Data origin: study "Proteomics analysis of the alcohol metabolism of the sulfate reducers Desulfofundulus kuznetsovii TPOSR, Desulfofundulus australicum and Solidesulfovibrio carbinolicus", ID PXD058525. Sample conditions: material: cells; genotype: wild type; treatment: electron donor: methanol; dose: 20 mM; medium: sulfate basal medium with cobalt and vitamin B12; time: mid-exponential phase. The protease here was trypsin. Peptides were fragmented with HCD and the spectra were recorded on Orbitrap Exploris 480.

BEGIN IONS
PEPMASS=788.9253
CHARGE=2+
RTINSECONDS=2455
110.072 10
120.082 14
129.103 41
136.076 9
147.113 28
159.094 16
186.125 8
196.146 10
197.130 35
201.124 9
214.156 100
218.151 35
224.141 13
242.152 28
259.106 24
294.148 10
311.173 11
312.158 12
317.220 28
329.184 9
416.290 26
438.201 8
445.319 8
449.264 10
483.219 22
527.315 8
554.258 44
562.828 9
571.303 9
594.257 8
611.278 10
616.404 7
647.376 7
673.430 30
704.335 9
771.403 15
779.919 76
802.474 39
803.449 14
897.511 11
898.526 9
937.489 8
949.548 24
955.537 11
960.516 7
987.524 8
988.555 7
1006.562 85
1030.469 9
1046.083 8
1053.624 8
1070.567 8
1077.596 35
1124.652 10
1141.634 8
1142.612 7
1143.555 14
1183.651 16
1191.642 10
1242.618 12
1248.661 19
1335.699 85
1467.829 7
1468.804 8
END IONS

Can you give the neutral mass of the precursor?
A neutral mass of 1575.836 Da follows from (m/z − 1.00728) × 2.

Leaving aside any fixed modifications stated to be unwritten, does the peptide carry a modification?
Modifications to report: none.

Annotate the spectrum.
  120.08 imm. F
  129.10 y_1-H2O
  147.11 y_1
  201.12 y_2-NH3
  214.16 a_2
  218.15 y_2
  224.14 b_2-H2O
  242.15 b_2
  259.11 internal SGN
  311.17 b_3-H2O
  312.16 b_3-NH3
  317.22 y_3
  329.18 b_3
  416.29 y_4
  483.22 b_5-NH3
  554.26 b_6-NH3
  611.28 b_7-NH3
  616.40 y_6
  673.43 y_7
  779.92 precursor-H2O^2
  802.47 y_8
  949.55 y_9
  988.56 y_10-H2O
  1006.56 y_10
  1030.47 b_11-H2O
  1077.60 y_11
  1143.56 b_12-H2O
  1191.64 y_12
  1242.62 b_13-H2O
  1248.66 y_13
  1335.70 y_14

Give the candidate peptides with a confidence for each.
QISGNAGFEGSIVVAK 0.99
Likely co-fragmented peptide: DFGVRPLIGWVAGVHLSDLGKK (3+), giving y_4 445.32, y_6 647.38, b_9 955.54, y_11 1124.65